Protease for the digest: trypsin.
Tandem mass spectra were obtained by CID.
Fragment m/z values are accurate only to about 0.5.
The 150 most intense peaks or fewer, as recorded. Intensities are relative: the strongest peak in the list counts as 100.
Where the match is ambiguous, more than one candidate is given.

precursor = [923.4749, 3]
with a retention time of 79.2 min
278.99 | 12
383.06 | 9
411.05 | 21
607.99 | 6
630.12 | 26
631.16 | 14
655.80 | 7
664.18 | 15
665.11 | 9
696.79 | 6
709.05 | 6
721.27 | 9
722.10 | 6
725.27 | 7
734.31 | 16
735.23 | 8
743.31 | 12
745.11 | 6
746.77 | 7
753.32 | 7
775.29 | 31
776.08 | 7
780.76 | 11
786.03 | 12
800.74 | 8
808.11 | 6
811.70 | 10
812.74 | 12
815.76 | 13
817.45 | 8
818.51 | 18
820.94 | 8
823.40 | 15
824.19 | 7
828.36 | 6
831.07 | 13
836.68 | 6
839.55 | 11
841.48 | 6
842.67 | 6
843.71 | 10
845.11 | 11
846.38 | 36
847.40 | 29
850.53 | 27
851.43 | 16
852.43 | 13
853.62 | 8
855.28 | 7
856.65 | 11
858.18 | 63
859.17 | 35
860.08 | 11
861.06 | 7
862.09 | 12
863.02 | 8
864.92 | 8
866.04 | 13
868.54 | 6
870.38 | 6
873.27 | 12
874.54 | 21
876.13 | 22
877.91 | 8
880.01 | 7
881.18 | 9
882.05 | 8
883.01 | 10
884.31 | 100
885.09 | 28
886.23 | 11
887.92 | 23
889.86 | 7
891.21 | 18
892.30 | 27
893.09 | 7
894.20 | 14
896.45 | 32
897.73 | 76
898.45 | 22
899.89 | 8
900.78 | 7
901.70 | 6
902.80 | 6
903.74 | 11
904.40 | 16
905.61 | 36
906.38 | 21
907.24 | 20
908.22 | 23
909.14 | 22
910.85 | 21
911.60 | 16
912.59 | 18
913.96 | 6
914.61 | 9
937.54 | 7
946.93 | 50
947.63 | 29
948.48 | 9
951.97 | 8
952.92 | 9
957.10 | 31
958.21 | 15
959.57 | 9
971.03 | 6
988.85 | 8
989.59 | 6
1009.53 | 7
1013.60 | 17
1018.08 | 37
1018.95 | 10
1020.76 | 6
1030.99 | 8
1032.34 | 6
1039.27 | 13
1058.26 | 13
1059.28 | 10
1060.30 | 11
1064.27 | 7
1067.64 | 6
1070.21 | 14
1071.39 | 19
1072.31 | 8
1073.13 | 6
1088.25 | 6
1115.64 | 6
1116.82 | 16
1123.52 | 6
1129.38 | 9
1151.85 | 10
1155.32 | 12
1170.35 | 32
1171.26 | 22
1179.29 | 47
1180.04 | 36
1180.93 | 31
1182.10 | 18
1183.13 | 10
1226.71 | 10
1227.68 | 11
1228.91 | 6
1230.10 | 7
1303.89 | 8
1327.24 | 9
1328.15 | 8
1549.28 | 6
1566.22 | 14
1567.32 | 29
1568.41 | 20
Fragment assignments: 630.12 -> y6; 743.31 -> y7 +I; 858.18 -> y8 +D; 957.10 -> y9 +V; 1058.26 -> y10 +T; 1129.38 -> y11 +A; 1018.08 -> y19^2+; 1179.29 -> y22^2+ +PPE; 411.05 -> b4; 734.31 -> b7 +PPE; 831.07 -> b8 +P; 1013.60 -> b19^2+; 725.27 -> y7-H2O; 884.31 -> b9-H2O; 946.93 -> b18-H2O^2+; 721.27 -> y14^2+ or b13^2+; 631.16 -> y6 isotope; 735.23 -> b7 isotope; 859.17 -> y8 isotope; 958.21 -> y9 isotope; 1059.28 -> y10 isotope
Likeliest peptide: LSPLPPEPADFYNPTATVDIPLDSAK (strong)
Mods: none
Monoisotopic mass: 2767.3956 Da
Precursor error: +2.6 ppm
Bond coverage: 9 of 25
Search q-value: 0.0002
Residues whose order the peaks leave open: L1-L4, P5-E7, A9-T15, P21-K26